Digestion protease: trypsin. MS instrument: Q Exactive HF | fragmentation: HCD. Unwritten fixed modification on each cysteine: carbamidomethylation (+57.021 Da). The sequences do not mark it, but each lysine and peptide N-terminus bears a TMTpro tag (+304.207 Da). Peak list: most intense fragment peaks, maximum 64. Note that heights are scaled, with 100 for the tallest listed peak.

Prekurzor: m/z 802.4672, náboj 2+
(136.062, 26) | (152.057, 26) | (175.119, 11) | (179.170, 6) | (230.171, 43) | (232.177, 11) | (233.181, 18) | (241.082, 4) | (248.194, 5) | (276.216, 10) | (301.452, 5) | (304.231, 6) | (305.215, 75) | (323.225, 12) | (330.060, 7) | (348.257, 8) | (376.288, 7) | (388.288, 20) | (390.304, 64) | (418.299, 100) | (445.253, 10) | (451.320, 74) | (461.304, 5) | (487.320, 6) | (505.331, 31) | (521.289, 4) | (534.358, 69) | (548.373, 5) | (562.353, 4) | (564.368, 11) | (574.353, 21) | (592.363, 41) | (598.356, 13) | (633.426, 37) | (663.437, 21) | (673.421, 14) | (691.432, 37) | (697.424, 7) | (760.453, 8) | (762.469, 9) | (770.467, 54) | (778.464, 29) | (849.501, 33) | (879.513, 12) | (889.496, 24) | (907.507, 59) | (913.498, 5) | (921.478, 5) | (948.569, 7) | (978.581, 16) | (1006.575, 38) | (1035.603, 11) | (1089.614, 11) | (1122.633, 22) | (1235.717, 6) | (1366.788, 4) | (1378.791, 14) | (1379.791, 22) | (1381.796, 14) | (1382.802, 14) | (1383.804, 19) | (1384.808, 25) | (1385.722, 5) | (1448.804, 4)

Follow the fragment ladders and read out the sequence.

The uncharged mass of the precursor at m/z 802.4672 (2+) is 1602.920 Da.

y series (read from the C-terminus; start 19.018, water plus a proton):
y1 451.320: +432.302 = K(+304.21)
y2 598.356: +147.036 = M(+15.99)
y3 697.424: +99.068 = V
y5 913.498: +216.074 = a gap (could be D + T, or E + S, in either order)
Between the last y ion and the whole peptide (MH+): 690.43 = an open gap

b-ion ladder, read starting at the N-terminus, from a single proton (1.007):
b1 418.299: +417.292 = L/I with the terminal +304.21
b2 505.331: +87.032 = S
b3 592.363: +87.032 = S
b4 691.432: +99.069 = V
b5 778.464: +87.032 = S
b6 907.507: +129.043 = E
b7 1006.575: +99.068 = V
From the last b ion up to MH+ less water: 579.34 = a gap (could be K(+304.21) + M(+15.99), in either order)

The assignment is ISSVSEVM(+15.99)K, and calculation gives its mass as 1602.915 Da. Caveat: nothing in these steps tells L from I.

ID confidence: 0.99
What each peak is:
451.320 → y1
598.356 → y2
697.424 → y3
913.498 → y5
418.299 → b1
505.331 → b2
592.363 → b3
691.432 → b4
778.464 → b5
907.507 → b6
1006.575 → b7
534.358 → y2-CH4SO
633.426 → y3-CH4SO
762.469 → y4-CH4SO
849.501 → y5-CH4SO
948.569 → y6-CH4SO
1035.603 → y7-CH4SO
1122.633 → y8-CH4SO
487.320 → b2-H2O
574.353 → b3-H2O
673.421 → b4-H2O
760.453 → b5-H2O
889.496 → b6-H2O
1089.614 → b8-CH4SO
390.304 → a1
564.368 → a3
663.437 → a4
879.513 → a6
978.581 → a7
770.467 → precursor-CH4SO++
305.215 → tag ion